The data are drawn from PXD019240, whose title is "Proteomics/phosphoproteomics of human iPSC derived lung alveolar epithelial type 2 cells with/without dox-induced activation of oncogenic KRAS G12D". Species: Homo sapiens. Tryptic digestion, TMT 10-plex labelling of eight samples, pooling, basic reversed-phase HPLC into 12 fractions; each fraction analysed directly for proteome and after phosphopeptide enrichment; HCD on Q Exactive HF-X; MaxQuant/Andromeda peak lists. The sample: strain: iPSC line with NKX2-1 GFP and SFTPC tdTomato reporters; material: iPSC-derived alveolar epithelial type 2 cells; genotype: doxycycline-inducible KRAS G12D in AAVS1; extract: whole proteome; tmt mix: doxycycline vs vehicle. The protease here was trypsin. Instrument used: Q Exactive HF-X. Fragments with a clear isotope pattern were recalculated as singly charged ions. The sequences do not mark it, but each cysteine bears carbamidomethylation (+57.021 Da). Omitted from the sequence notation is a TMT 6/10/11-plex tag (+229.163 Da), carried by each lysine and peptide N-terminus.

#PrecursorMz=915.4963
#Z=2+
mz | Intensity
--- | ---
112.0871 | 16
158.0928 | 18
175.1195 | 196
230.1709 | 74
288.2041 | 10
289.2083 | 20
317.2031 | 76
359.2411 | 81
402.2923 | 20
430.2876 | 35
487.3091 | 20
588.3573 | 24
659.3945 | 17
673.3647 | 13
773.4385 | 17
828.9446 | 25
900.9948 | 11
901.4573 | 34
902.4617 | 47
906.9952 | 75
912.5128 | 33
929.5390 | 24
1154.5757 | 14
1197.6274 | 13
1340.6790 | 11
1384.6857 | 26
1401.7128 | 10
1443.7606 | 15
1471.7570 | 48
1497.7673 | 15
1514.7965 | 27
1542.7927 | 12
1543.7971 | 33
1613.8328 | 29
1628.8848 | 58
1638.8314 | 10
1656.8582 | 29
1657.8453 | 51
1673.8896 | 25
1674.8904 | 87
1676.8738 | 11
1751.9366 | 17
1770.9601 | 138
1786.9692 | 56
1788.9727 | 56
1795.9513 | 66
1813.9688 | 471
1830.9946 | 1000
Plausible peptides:
- SIGTANRPMGAGEALR (confidence 99%)
Modified residues: only the fixed ones
Elemental formula: C73[13C]4H133N24[15N]O24S
Precursor mass error: -0.0 ppm
Matched intensity: 27%
Cleavages seen: 11 of 15
Protein match: Interleukin enhancer-binding factor 3 (ILF3, Q12906)
Position in protein: 258-273
Taxon: Homo sapiens
Marked peaks: {"imm R-17": 112.0871, "y1-17": 158.0928, "y1": 175.1195, "intact tag": 230.1709, "y2": 288.2041, "a1": 289.2083, "b1": 317.2031, "y3": 359.2411, "a2": 402.2923, "b2": 430.2876, "b3": 487.3091, "b4": 588.3573, "b5": 659.3945, "y7": 673.3647, "b6": 773.4385, "y9": 901.4573, "b7-17": 912.5128, "b7": 929.5390, "y11-17": 1154.5757, "b10-17": 1197.6274, "a13": 1443.7606, "b13": 1471.7570, "a14": 1514.7965, "b14": 1542.7927}